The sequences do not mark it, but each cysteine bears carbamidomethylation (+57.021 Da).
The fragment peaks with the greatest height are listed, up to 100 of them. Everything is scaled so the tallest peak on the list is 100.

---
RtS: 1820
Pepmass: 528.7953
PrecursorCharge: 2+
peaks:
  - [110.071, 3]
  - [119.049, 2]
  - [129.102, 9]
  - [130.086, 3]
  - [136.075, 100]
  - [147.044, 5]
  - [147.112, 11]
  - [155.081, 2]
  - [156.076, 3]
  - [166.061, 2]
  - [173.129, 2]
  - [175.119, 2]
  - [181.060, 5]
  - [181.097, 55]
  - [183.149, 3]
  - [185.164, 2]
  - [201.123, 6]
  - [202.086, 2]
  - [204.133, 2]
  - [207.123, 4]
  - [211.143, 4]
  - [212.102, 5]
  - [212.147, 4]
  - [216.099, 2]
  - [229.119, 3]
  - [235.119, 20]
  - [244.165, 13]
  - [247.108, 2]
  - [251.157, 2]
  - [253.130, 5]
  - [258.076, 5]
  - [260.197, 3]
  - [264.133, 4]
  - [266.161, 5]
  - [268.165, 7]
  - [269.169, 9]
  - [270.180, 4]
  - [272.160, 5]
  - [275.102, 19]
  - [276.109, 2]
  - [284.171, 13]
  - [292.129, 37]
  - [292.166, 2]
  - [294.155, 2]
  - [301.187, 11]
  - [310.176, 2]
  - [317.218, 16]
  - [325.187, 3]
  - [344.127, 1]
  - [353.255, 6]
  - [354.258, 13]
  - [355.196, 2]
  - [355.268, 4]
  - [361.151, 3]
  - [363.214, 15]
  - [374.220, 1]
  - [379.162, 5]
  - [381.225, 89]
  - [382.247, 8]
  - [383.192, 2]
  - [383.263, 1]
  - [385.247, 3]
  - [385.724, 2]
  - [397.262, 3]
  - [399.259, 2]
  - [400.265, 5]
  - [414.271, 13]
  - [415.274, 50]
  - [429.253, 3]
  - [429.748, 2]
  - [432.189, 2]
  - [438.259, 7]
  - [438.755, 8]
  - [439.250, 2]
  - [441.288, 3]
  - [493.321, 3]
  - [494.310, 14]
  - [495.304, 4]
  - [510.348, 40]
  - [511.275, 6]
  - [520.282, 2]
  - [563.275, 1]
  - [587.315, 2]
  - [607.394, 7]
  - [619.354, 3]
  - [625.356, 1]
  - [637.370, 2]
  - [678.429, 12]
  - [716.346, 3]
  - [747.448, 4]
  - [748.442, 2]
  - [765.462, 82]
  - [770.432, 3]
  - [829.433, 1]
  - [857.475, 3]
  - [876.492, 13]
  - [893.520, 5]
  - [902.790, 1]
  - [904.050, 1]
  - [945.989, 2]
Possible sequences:
- YQSALLPHK: 99%
PTMs: none
Error: -0.3 ppm
Matched intensity: 57%
Backbone bonds with an ion: 8 of 8
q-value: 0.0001
Protein: Transmembrane protein 126A (TMEM126A, Q9H061)
Taxon: Homo sapiens
Matched peaks:
110.071	immonium H
129.102	y1-H2O
130.086	y1-NH3
136.075	immonium Y
147.112	y1
183.149	internal LP-CO
207.123	internal PH-CO
211.143	internal LP
216.099	internal QS
235.119	internal PH
264.133	a2
266.161	y2-H2O
272.160	internal SAL
275.102	b2-NH3
284.171	y2
292.129	b2
361.151	b3-H2O
363.214	y3-H2O
379.162	b3
381.225	y3
385.247	internal SALL
432.189	b4-H2O
438.259	y8-H2O++
438.755	y8-NH3++
494.310	y4
520.282	precursor-NH3++
607.394	y5
678.429	y6
747.448	y7-H2O
748.442	y7-NH3
765.462	y7
876.492	y8-NH3
893.520	y8

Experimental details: Species of origin: Homo sapiens. Sample conditions: material: retinal pigment epithelium, organelle-enriched fraction; clinical group: early AMD (Minnesota Grading System stage 2). Protease used: trypsin. Note that the instrument was Orbitrap Fusion Lumos.